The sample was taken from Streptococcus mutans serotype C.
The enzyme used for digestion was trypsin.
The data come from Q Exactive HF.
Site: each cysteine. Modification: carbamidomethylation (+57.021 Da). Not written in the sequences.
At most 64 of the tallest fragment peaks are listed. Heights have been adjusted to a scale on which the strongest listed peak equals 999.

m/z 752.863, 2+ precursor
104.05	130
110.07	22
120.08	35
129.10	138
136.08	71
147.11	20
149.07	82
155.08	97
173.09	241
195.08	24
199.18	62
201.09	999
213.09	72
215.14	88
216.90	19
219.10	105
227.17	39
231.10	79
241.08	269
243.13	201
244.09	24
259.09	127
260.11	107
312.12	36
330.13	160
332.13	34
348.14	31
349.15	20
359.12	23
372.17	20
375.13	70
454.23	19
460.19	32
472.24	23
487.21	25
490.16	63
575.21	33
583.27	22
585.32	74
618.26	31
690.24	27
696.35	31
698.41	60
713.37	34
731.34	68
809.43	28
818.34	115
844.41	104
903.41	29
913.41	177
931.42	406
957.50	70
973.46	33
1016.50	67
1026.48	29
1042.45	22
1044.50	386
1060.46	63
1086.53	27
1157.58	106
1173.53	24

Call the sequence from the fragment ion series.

The precursor ion (m/z 752.863, charge 2+) has a neutral mass of 1503.711 Da.

Start at 1.007 (a proton) and follow the b series from the N-terminus:
b2 201.09: +200.08 = tentatively A + E, order unknown
b3 332.13: +131.04 = M
b4 460.19: +128.06 = Q
b5 575.21: +115.02 = D
b6 690.24: +115.03 = D
b7 818.34: +128.10 = K
b8 931.42: +113.08 = L/I
b9 1044.50: +113.08 = L/I
b10 1157.58: +113.08 = L/I
Last b ion to MH+ minus water: 329.13 = a stretch of undetermined residues

Combined: (200.08 Da)MQDDKLLL(329.13 Da). These steps give only the mass of each gap. L stands for leucine or isoleucine, which have the same mass.

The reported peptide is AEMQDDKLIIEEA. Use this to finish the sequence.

The gap of 200.08 is AE, calculated 200.080.
The gap of 329.13 is EEA, calculated 329.122.
The peptide's calculated mass is 1503.713 Da.

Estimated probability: 99%
Peak assignments:
- immonium M, 104.05
- a2, 173.09
- internal-LI-CO, 199.18
- b2, 201.09
- internal-IE-CO, 215.14
- y2, 219.10
- internal-LI, 227.17
- internal-EE-CO, 231.10
- internal-EE-H2O, 241.08
- internal-IE, 243.13
- internal-QD, 244.09
- internal-EE, 259.09
- internal-MQ, 260.11
- y3-H2O, 330.13
- b3, 332.13
- y3, 348.14
- internal-QDD, 359.12
- internal-IEE, 372.17
- internal-MQD, 375.13
- b4, 460.19
- internal-DDKL, 472.24
- internal-QDDK, 487.21
- internal-MQDD, 490.16
- b5, 575.21
- b6, 690.24
- b7, 818.34
- b8-H2O, 913.41
- b8, 931.42
- a9, 1016.50
- b9-H2O, 1026.48
- b9, 1044.50
- b10, 1157.58